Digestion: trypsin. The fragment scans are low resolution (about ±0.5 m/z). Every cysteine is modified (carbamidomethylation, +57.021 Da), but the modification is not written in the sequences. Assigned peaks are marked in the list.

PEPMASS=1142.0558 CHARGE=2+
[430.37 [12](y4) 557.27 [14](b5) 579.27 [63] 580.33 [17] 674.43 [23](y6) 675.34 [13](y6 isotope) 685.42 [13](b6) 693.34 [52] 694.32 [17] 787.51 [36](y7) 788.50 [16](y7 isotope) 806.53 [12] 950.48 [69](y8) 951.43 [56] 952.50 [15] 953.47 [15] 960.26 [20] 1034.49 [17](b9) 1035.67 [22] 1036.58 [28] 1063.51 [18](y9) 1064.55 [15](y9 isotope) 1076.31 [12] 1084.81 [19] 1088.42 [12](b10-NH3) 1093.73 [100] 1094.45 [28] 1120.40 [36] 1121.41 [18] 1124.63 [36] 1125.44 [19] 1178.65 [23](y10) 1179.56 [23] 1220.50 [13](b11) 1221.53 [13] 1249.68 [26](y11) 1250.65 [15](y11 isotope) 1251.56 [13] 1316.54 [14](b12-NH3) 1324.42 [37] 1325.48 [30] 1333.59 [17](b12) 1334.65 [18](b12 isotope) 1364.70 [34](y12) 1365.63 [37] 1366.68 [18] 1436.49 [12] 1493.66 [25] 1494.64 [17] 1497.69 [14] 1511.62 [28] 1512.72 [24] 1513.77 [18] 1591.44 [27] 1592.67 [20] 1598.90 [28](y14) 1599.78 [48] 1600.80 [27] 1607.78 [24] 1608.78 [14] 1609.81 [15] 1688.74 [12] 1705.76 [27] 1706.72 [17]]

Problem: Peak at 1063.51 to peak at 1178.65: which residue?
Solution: Difference 115.14, in line with aspartate (D) (residue mass 115.03).

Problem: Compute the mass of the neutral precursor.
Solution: M = (m/z − 1.00728) × 2 = 2282.097 Da.

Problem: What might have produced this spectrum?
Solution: IVNDDQSFDADIYIEDGIIK 0.99

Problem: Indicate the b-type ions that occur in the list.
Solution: b5, b6, b9, b11 and b12.

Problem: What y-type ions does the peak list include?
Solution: y4, y6, y7, y8, y9, y10, y11, y12 and y14.

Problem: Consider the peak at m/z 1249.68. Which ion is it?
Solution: The ion y11 gives the peak at m/z 1249.68; it corresponds to the last 11 residues (ADIYIEDGIIK), charge 1+.